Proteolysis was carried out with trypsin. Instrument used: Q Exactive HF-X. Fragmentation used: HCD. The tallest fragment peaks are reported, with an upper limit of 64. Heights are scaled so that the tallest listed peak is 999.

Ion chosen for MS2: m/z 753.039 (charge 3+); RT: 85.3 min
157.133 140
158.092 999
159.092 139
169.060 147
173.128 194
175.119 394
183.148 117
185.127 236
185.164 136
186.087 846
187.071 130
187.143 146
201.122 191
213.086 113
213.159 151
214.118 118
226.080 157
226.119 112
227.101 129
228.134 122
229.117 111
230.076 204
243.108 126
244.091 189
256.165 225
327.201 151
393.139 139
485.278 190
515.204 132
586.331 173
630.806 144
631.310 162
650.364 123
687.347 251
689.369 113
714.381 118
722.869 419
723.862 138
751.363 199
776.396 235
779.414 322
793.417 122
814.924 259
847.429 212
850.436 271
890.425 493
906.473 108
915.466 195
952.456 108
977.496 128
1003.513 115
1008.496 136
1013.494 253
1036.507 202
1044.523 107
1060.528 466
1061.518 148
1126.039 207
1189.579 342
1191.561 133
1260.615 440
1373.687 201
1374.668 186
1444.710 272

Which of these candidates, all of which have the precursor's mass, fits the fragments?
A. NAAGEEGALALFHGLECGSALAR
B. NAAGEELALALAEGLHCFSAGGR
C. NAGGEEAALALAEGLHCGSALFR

C; NAGGEEAALALAEGLHCGSALFR.

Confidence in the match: confident, 99%
Assignments:
internal AL-CO: 157.133
a2: 158.092
b2-NH3: 169.060
y1: 175.119
internal AL: 185.127
b2: 186.087
internal GE: 187.071
b3-NH3: 226.080
b3: 243.108
internal GGE: 244.091
internal AAL: 256.165
internal AALA: 327.201
y12++: 630.806
y12++ isotope: 631.310
y6: 650.364
y13++: 687.347
y14++: 722.869
y15++: 779.414
y16++: 814.924
y17++: 850.436
y8: 890.425
y18-NH3++: 906.473
y9: 1003.513
y21++: 1036.507
y10: 1060.528
y11: 1189.579
y12: 1260.615
y13: 1373.687
y14: 1444.710